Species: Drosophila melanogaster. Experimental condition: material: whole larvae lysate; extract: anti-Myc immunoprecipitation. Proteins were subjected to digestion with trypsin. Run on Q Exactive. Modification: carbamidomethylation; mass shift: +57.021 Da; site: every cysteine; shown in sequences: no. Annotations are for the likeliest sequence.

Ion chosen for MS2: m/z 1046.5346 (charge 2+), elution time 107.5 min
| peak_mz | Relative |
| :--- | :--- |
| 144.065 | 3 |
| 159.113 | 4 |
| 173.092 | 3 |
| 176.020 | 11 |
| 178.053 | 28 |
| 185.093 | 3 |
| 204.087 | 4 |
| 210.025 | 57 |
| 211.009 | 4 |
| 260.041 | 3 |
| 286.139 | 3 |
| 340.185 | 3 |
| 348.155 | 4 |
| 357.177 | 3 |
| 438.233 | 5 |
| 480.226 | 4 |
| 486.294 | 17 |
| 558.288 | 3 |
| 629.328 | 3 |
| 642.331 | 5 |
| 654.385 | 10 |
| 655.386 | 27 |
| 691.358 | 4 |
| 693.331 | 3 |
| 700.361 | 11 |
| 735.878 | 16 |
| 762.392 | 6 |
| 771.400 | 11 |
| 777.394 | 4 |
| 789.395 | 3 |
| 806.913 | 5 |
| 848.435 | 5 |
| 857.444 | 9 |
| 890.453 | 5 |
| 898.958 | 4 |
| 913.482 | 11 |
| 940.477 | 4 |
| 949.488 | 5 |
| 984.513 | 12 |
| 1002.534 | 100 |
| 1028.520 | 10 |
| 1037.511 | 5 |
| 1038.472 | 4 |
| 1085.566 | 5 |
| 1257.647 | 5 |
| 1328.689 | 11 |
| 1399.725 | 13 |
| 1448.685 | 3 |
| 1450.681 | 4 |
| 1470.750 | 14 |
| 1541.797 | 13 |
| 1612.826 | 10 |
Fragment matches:
480.23  y5
693.33  y8
1450.68  y17
771.40  b6
913.48  b8
984.51  b9
1085.57  b10
1257.65  b12
629.33  b12^2+
1328.69  b13
1399.73  b14
700.36  b14^2+
1470.75  b15
735.88  b15^2+
1541.80  b16
1612.83  b17
806.91  b17^2+
857.44  b18^2+
691.36  b14-18^2+
762.39  b16-18^2+
848.44  b18-18^2+
898.96  b19-18^2+
949.49  b20-18^2+
1037.51  p-18^2+
Sequence: DRLKEEAAATTAAAAAATTTSA (firm, 99%)
PTMs: none
Chemical formula: C85H146N26O35
Error: +4.9 ppm
Bonds covered: 12 of 21
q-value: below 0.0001
Observed mass: 2091.055 Da